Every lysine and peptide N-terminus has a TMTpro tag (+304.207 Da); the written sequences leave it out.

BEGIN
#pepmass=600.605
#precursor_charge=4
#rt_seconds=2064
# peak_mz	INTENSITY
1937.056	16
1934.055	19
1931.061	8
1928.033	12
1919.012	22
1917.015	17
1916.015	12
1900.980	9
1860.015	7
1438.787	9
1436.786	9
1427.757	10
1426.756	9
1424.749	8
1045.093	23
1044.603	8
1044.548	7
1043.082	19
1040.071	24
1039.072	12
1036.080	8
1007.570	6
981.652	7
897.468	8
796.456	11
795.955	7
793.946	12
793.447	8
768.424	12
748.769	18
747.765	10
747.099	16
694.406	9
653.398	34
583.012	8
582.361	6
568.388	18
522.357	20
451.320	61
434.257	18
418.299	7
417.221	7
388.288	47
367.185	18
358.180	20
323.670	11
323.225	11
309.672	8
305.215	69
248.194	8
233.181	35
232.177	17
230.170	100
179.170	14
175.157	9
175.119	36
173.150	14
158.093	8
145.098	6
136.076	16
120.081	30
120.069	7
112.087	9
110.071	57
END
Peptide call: EKGKFEDMAK
P(correct): 99%
Explained intensity: 23%
Backbone bonds with an ion: 6 of 9
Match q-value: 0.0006
Precursor neutral mass: 2398.391 Da
Interpreted peaks: 120.081 (F immonium) | 305.215 (tag ion) | 434.257 (b1) | 451.320 (y1) | 522.357 (y2) | 583.012 (b7(3+)) | 653.398 (y3) | 768.424 (y4) | 897.468 (y5)

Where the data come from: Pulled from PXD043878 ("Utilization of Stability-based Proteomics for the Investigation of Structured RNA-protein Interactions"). Origin (species): Homo sapiens. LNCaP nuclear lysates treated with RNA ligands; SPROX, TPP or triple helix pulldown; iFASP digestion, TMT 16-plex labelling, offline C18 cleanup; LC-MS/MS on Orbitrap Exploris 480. Sample conditions: strain: LNCaP; material: nuclear lysate. Proteolysis was carried out with trypsin. Fragment spectra were generated by HCD and measured on Orbitrap Exploris 480.